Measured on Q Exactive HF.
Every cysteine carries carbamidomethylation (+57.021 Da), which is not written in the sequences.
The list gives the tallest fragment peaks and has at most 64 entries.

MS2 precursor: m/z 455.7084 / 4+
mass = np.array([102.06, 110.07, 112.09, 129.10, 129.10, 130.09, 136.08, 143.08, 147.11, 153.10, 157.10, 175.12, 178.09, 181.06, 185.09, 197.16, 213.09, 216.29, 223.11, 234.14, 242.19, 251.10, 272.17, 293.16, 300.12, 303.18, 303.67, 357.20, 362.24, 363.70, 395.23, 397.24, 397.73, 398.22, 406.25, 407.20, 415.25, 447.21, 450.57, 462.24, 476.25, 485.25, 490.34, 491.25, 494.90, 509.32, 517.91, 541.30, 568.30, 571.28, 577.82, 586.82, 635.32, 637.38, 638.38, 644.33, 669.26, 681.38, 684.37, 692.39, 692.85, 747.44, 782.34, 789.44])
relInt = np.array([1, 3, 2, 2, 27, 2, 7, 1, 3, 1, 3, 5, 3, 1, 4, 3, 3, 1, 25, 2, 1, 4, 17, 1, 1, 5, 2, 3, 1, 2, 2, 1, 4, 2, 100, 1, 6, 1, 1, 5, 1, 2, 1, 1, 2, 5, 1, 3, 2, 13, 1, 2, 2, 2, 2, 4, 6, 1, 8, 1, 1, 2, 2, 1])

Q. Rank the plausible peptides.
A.
1. SYSPDGKES(ph)PSDKKSK	near certain

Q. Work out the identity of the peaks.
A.
* 147.11 = y1 +K
* 234.14 = y2 +S
* 362.24 = y3 +K
* 490.34 = y4 +K
* 692.39 = y6 +SD
* 789.44 = y7 +P
* 395.23 = y7^2
* 494.90 = y13^3
* 251.10 = b2 +SY
* 129.10 = y1-H2O
* 130.09 = y1-NH3
* 586.82 = y11-H3PO4^2
* 644.33 = y12-H3PO4^2
* 692.85 = y13-H3PO4^2
* 223.11 = a2
* 102.06 = E immonium
* 136.08 = Y immonium

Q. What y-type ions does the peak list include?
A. y1, y2, y3, y4, y6, y7 and y13.